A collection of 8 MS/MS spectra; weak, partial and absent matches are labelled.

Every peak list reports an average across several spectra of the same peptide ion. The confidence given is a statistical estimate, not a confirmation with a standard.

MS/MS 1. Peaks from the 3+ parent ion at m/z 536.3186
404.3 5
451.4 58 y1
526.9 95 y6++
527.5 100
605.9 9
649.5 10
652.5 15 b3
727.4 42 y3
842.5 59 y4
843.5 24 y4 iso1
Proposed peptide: [iTRAQ8plex]-LHPIDFEK[iTRAQ8plex]
Certainty: very high
Matched intensity: 70%; Bond coverage: 5 of 7; Order taken from the database: L1-H2, F6-E7

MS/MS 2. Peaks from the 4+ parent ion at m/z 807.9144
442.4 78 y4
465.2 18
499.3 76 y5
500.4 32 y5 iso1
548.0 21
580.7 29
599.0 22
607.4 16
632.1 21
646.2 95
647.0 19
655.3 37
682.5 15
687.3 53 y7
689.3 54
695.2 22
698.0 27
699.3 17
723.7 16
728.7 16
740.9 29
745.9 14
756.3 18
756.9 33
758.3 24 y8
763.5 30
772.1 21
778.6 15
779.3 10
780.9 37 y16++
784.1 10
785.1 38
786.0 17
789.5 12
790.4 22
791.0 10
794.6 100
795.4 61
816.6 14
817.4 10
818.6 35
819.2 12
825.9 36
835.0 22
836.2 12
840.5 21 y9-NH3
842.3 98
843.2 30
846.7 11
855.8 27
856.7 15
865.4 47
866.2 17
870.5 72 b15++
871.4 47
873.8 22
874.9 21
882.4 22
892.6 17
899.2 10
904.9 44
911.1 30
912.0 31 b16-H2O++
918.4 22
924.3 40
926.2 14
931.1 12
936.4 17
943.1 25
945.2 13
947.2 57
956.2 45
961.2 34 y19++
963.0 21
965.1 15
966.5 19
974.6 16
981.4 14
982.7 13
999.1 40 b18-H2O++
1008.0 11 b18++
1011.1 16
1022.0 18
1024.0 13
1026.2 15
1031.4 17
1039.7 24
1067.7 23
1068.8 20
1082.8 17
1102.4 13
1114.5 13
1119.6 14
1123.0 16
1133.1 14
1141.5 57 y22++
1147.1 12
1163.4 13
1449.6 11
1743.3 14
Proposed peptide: [iTRAQ8plex]-AASAAGTIM[Oxidation]TLSSWATSSVEEVASTGPGIR
Certainty: moderate
Next best: [iTRAQ8plex]-AASAAGTIMTLSSW[Oxidation]ATSSVEEVASTGPGIR [very low]
These differ only in where the modification sits.

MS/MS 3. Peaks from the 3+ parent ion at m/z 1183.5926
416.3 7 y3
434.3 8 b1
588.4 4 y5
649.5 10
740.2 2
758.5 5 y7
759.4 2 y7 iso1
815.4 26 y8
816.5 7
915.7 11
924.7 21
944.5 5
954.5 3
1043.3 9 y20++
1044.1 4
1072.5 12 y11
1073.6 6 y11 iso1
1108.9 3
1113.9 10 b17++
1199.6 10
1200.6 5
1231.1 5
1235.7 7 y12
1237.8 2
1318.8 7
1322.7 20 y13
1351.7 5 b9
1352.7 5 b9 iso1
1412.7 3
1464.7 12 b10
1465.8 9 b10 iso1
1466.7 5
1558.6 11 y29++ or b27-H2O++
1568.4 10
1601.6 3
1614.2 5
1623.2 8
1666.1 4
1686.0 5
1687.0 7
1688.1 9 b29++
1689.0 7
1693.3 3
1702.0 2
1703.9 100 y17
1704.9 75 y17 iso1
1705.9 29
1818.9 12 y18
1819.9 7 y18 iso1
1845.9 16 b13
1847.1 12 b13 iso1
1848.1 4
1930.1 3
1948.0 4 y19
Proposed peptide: [iTRAQ8plex]-EVDPVVYNMLHEDPGNISYSAVGGLGDQIR
Certainty: very high
Matched intensity: 67%; Bond coverage: 14 of 29; Order taken from the database: V2-M9, P14-I17, S20-V22, G24-L25, G26-D27, Q28-I29

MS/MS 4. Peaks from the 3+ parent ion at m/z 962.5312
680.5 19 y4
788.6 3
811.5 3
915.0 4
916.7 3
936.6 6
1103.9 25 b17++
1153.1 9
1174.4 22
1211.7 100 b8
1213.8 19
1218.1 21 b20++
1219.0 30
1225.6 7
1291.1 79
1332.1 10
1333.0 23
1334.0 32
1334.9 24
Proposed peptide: [iTRAQ8plex]-TMLGEVLYPLVEQVEAESAAK[iTRAQ8plex]
Certainty: low

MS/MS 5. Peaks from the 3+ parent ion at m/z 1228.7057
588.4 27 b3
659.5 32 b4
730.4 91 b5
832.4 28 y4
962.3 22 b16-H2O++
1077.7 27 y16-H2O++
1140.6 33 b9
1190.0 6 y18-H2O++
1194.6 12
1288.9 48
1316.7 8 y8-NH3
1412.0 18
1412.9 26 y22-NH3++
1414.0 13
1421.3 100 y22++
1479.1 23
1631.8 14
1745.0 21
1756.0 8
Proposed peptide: [iTRAQ8plex]-AVLAALPSIFPQIESVLLSPQEPFPHFK[iTRAQ8plex]
Certainty: low

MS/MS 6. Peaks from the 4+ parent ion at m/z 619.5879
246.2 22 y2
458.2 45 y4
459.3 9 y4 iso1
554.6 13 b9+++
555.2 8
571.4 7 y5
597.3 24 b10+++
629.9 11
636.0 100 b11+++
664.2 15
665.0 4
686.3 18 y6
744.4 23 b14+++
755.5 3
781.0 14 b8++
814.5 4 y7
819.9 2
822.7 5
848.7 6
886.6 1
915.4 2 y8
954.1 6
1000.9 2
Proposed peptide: [iTRAQ8plex]-IK[iTRAQ8plex]HDIDTETQDIPDAR
Certainty: high
Matched intensity: 81%; Bond coverage: 6 of 15; Order taken from the database: I1-E8, P13-D14, A15-R16

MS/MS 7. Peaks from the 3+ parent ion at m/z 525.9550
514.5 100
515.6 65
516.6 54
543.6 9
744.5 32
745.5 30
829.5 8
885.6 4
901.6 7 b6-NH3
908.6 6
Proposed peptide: [iTRAQ8plex]-QLGSNNALNNAR
Certainty: low

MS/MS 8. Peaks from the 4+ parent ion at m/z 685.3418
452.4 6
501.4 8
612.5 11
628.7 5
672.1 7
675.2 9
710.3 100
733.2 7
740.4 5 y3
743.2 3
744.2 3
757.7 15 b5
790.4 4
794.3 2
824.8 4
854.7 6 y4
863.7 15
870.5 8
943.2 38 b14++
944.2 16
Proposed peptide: [iTRAQ8plex]-QLGPGMIQQMQHAC[Carbamidomethyl]NEC[Carbamidomethyl]K[iTRAQ8plex]
Certainty: low

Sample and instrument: Organism: Arabidopsis thaliana. Fragmented using CID. Fragment tolerance: 0.5 m/z.